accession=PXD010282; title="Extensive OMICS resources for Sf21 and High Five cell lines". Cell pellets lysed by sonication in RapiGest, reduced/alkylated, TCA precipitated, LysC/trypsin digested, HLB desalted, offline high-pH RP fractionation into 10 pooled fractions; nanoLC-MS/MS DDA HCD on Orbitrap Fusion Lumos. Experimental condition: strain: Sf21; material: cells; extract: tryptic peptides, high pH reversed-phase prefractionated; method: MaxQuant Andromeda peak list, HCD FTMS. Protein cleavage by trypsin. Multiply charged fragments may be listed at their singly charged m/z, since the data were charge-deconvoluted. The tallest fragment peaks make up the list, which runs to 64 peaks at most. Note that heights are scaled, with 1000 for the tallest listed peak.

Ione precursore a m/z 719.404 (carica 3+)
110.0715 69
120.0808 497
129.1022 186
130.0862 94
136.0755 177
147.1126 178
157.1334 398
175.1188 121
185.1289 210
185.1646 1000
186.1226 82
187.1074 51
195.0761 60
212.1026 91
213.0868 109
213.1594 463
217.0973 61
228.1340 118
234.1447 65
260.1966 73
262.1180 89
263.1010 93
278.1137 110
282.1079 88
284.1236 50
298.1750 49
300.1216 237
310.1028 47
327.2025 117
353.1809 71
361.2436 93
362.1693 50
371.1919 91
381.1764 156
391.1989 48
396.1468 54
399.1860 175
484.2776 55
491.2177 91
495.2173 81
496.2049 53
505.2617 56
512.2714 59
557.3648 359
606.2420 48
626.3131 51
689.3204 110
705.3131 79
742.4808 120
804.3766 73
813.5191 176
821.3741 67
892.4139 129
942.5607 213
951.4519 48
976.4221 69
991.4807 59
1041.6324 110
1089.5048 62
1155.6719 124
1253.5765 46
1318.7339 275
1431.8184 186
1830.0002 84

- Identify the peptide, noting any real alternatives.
  * VINPDSVIYNVEAGKPVTLK (0.99)

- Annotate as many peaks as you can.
  m/z 185.1646: a2
m/z 213.1594: b2
m/z 557.3648: y5
m/z 1318.7339: y12
m/z 942.5607: y9
m/z 129.1022: y1-H2O
m/z 1431.8184: y13
m/z 147.1126: y1
m/z 136.0755: immonium Y
m/z 813.5191: y8
m/z 399.1860: internal PDSV
m/z 1155.6719: y11
m/z 742.4808: y7
m/z 228.1340: internal IN
m/z 327.2025: b3
m/z 278.1137: internal YN
m/z 1041.6324: y10
m/z 213.0868: internal PD
m/z 130.0862: y1-NH3
m/z 361.2436: y3
m/z 212.1026: internal NP
m/z 1830.0002: y17
m/z 186.1226: internal GK
m/z 260.1966: y2
m/z 512.2714: internal PDSVI
m/z 626.3131: b6
m/z 187.1074: internal SV
m/z 298.1750: internal PVT
m/z 391.1989: internal IYN